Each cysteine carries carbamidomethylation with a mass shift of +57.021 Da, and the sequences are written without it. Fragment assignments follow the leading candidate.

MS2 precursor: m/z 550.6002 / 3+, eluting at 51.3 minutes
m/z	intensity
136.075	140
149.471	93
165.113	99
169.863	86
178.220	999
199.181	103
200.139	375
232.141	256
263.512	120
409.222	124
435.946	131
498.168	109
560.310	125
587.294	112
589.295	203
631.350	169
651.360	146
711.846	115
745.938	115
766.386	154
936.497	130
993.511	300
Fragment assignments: y3 at 409.222 | y4 at 651.360 | y5 at 766.386 | y7 at 936.497 | y8 at 993.511 | y12++ at 711.846 | a2 at 200.139
Putative IDs:
1. NIGENEGGIDK[+114.0429]FSR | good, 90%
Mods: a diglycine remnant of ubiquitin on K11; Error: -1.1 ppm; Explained intensity: 32%; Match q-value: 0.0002; Source protein: 1,4-alpha-glucan-branching enzyme (GBE1, Q04446); Location: 58-71

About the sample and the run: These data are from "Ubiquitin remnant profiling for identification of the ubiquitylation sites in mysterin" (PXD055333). Taxonomy: Homo sapiens. The sample: strain: HEK293T; material: cells; genotype: mysterin RING finger mutant (H4014N) overexpression; extract: K-ε-GG ubiquitin remnant peptide enrichment. Digestion: trypsin. Instrument: Orbitrap Fusion Lumos (fragmentation by HCD).